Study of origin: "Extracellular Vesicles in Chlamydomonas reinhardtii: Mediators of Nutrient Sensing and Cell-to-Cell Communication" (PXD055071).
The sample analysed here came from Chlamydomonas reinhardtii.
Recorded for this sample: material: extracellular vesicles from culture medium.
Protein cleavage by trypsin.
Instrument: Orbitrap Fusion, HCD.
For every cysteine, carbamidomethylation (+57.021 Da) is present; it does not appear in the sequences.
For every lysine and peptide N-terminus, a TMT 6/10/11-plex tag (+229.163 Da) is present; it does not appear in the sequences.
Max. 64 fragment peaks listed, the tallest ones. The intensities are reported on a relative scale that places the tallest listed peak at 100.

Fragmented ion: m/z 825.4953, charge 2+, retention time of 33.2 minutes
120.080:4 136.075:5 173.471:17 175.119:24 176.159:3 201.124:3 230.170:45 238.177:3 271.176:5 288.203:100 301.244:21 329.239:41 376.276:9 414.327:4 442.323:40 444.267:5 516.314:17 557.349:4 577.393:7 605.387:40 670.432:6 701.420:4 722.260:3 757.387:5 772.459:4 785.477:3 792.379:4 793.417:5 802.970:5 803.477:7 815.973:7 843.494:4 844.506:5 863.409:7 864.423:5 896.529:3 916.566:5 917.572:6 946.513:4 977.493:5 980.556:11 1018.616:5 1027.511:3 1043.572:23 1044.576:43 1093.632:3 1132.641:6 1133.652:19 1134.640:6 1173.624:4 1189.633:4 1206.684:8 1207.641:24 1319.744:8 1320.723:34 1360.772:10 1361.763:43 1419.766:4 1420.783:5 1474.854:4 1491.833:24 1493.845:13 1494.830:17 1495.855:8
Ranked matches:
  VDLLPEIQQLPR 98%
Molecular formula: C72[13C]4H129N18[15N]O21
Calculated monoisotopic mass: 1648.9715 Da
Matched intensity: 20%
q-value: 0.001
Protein: CCR4-NOT transcription complex subunit 1 (CHLRE_14g632950v5, A0A2K3CYY3)
Residues the ladder does not order: P5-E6, I7-P11
Explained peaks:
120.080 4 none
136.075 5 none
173.471 17 none
175.119 24 y(1)
176.159 3 none
201.124 3 none
230.170 45 intact tag
238.177 3 none
271.176 5 none
288.203 100 none
301.244 21 a(1)
329.239 41 b(1)
376.276 9 none
414.327 4 none
442.323 40 none
444.267 5 b(2)
516.314 17 none
557.349 4 b(3)
577.393 7 none
605.387 40 none
670.432 6 b(4)
701.420 4 none
722.260 3 none
757.387 5 none
772.459 4 none
785.477 3 none
792.379 4 none
793.417 5 none
802.970 5 none
803.477 7 none
815.973 7 none
843.494 4 none
844.506 5 none
863.409 7 none
864.423 5 none
896.529 3 b(6)
916.566 5 none
917.572 6 none
946.513 4 none
977.493 5 none
980.556 11 y(8)
1018.616 5 none
1027.511 3 none
1043.572 23 none
1044.576 43 none
1093.632 3 y(9)
1132.641 6 none
1133.652 19 none
1134.640 6 none
1173.624 4 none
1189.633 4 none
1206.684 8 none
1207.641 24 none
1319.744 8 none
1320.723 34 none
1360.772 10 none
1361.763 43 none
1419.766 4 none
1420.783 5 none
1474.854 4 none
1491.833 24 none
1493.845 13 none
1494.830 17 none
1495.855 8 none